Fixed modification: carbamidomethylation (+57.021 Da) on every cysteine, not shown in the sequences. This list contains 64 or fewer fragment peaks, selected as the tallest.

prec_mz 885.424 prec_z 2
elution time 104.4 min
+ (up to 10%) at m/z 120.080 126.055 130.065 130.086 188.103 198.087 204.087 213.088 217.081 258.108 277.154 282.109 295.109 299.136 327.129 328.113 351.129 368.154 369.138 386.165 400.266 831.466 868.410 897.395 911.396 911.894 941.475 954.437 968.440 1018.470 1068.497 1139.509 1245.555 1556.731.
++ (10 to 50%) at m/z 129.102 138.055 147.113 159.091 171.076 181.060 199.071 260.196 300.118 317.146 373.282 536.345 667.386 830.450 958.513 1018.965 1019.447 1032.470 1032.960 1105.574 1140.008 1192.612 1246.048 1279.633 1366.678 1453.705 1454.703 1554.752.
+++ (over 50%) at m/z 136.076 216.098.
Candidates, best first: {"SQTSSSSFQYMYLLK": "99%"}
Calculated monoisotopic mass: 1768.8342 Da
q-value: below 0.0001
Protein match: Fibrinogen beta chain (FGB, P02675)
Residues: 138-152
Taxon: Homo sapiens
Termini: one end was not made by the enzyme
Peak annotations:
b2: 216.10
Imm-Y: 136.08
y4: 536.35
y1: 147.11
b3: 317.15
y6: 830.45
y1-H2O: 129.10
y13: 1554.75
y2: 260.20
y12 13C: 1454.70
y11: 1366.68
y12: 1453.71
y10: 1279.63
y8: 1105.57
y9: 1192.61
y5: 667.39
b2-NH3: 199.07
y3: 373.28
b3-NH3: 300.12
y7: 958.51
Imm-F: 120.08
b3-H2O: 299.14
y1-NH3: 130.09
b4-H2O: 386.17
int YM: 295.11
y7-NH3: 941.48
b2-H2O: 198.09
a2: 188.10
int YL: 277.15

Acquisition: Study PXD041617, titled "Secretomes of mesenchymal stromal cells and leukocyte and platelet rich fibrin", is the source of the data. The sample originates from Homo sapiens. The sample: material: L-PRF conditioned medium; extract: conditioned medium, 3 kDa ultrafiltration. For digestion, trypsin was used. Fragment spectra were generated by HCD and measured on LTQ Orbitrap Elite.